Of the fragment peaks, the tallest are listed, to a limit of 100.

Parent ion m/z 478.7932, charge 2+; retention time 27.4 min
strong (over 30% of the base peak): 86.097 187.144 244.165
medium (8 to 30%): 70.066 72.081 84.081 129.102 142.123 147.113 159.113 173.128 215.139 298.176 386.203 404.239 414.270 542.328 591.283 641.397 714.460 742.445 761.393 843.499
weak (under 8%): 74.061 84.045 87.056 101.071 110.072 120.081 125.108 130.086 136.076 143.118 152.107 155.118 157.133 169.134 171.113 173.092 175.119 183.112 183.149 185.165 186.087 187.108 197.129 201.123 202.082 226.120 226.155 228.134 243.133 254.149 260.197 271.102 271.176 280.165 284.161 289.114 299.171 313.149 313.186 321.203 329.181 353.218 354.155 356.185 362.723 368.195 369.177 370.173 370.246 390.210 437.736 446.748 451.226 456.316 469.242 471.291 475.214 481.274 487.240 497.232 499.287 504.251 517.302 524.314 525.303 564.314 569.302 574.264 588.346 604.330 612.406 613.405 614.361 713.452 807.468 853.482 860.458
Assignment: LTTVQGIPK (confidence 99%)
PTMs: none | Matched intensity: 64% | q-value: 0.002 | Protein match: SUI1 domain-containing protein (SMACR_05425, A0A8S8ZEB6) | Organism: Sordaria macrospora | Precursor neutral mass: 955.572 Da | Termini: one end was not made by the enzyme | Residues whose order the peaks leave open: G6-I7
Marked peaks: imm P 70.066; imm V 72.081; imm T 74.061; imm Q-NH3 84.045; imm K-NH3 84.081; imm L/I 86.097; imm Q 101.071; y1-H2O 129.102; y1-NH3 130.086; GI-CO internal 143.118; y1 147.113; GI internal 171.113; TV-CO internal 173.128; TV-H2O internal 183.112; QG internal 186.087; a2 187.144; b2-H2O 197.129; TV internal 201.123; b2 215.139; y2-H2O 226.155; VQ internal 228.134; y2 244.165; b3-H2O 298.176; QGI internal 299.171; y6++ 321.203; TVQ internal 329.181; y7-H2O++ 362.723; TVQG internal 386.203; y4 414.270; b5-H2O 525.303; y5 542.328; y6 641.397; y7 742.445; y8 843.499

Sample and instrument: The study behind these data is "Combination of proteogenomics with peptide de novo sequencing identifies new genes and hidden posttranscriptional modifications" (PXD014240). Species sampled: Sordaria macrospora. Experimental condition: strain: R19027 (wild type); genotype: wild type; genome: PRJNA391581; material: mycelium; time: 7 days; medium: BMM liquid medium; method: trypsin digestion, pH 8. Digest: trypsin.